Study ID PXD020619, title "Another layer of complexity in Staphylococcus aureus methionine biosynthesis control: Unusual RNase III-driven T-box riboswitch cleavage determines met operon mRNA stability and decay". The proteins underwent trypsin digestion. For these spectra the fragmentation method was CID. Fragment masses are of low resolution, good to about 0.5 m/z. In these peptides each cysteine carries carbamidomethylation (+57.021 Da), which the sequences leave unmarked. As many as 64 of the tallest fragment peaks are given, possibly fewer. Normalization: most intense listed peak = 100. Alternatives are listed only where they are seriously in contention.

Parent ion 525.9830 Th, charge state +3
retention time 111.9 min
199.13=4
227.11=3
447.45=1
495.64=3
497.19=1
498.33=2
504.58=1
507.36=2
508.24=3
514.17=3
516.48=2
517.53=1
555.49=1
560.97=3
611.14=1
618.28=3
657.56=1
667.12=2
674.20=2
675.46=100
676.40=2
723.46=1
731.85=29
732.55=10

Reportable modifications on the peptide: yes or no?
Yes. To be listed: a heavy SILAC label on K8 and a heavy SILAC label on K13.

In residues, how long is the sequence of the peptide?
Its length is 13 residues.

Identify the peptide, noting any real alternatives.
ILNDILEK[+8.0142]DVIFK[+8.0142] - firm

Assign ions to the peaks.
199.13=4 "a2"
227.11=3 "b2"
447.45=1 "?"
495.64=3 "?"
497.19=1 "?"
498.33=2 "?"
504.58=1 "?"
507.36=2 "?"
508.24=3 "?"
514.17=3 "y4"
516.48=2 "?"
517.53=1 "?"
555.49=1 "?"
560.97=3 "y9++"
611.14=1 "?"
618.28=3 "y10++"
657.56=1 "?"
667.12=2 "?"
674.20=2 "?"
675.46=100 "y11++"
676.40=2 "?"
723.46=1 "?"
731.85=29 "y12++"
732.55=10 "?"

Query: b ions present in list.
b2.

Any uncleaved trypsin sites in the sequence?
No.

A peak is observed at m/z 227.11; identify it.
The annotation at m/z 227.11 is b2, which stands for the first 2 residues (IL), charge 1+.

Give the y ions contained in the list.
y4, y9, y10, y11 and y12.